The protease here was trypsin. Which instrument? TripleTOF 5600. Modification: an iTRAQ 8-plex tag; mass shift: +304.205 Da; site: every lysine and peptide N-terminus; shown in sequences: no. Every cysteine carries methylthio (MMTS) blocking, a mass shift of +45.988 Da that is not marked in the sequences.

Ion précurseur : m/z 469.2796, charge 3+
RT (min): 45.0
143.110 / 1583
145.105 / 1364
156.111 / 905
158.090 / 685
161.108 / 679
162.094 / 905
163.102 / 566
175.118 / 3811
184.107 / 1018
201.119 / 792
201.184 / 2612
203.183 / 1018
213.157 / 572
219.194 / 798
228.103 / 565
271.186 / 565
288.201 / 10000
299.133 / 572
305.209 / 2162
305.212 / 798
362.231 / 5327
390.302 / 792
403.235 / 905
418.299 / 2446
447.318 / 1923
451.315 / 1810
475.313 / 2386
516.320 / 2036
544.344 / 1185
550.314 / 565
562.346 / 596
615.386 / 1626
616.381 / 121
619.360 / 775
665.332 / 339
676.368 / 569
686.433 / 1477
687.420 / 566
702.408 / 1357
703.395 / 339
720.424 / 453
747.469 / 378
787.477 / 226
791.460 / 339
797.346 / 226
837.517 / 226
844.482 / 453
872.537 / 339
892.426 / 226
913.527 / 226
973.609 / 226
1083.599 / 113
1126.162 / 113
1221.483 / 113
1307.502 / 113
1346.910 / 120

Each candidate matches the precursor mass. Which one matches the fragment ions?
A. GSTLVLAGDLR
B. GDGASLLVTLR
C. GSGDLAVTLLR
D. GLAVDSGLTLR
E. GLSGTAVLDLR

Choice E, GLSGTAVLDLR. Match counts for b and y ions: 5 for A, 3 for B, 3 for C, 4 for D and 13 for E.

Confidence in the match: 99%
Peak annotations: {"y2": 288.201, "b1": 362.231, "y1": 175.118, "b2": 475.313, "y4": 516.320, "a2": 447.318, "y5": 615.386, "b5-H2O": 702.408, "b3-H2O": 544.344, "y3": 403.235, "whole tag": 305.212, "b4": 619.360, "y1-NH3": 158.090, "b3": 562.346, "internal VL": 213.157, "b5": 720.424, "y8": 844.482, "b6": 791.460, "y7": 787.477, "y9-H2O": 913.527}